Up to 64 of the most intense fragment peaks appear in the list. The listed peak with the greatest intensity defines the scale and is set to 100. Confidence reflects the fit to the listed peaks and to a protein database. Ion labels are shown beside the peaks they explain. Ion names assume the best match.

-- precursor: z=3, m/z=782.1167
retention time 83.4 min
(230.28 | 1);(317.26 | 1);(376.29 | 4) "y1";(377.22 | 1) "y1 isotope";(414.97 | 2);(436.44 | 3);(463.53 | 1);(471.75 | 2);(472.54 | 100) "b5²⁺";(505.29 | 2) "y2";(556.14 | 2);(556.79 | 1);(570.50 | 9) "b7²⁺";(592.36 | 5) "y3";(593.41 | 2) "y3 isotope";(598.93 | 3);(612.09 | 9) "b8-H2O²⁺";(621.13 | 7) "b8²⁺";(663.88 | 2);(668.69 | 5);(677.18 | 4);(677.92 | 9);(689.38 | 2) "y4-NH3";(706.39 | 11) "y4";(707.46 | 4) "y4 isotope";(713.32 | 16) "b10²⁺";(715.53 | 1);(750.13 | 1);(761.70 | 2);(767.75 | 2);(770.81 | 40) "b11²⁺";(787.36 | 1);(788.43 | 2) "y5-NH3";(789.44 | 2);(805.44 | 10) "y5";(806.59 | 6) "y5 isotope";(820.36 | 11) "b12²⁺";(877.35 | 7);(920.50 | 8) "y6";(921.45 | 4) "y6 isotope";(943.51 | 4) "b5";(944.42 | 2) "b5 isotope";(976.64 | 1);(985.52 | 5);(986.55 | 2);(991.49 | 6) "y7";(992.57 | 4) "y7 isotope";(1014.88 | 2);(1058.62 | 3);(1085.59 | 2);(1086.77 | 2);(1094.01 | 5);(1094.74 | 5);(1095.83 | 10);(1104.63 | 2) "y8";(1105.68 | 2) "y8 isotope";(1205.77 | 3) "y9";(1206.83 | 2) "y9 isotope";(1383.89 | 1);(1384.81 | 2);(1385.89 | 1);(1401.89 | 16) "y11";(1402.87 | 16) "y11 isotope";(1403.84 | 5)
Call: (+229.16)-SGPK(+229.16)DPVTIADVNSEK(+229.16)
Estimated confidence: firm, 99%
Other contenders: none in contention
Mods: a TMT 6/10/11-plex tag on the N-terminus, a TMT 6/10/11-plex tag on K4 and a TMT 6/10/11-plex tag on K16; Calculated monoisotopic mass: 2343.3254 Da; Precursor mass error: +1.2 ppm; Explained intensity: 76%; Bonds covered: 10 of 15; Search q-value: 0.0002; Protein: 3'(2'),5'-bisphosphate nucleotidase (PAPYR_5503, A0ABQ8UJY9); Precursor neutral mass: 2343.328 Da; Residues whose order the peaks leave open: S1-D5, P6-V7

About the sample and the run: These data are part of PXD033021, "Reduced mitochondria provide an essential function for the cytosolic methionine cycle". Taxonomy: Paratrimastix pyriformis. Sample details: material: cells; tmt channels: differential centrifugation subcellular fractions (LOPIT). Digestion: trypsin. Data were collected with CID fragmentation on Orbitrap Fusion. Expect fragment mass errors of up to 0.5 m/z.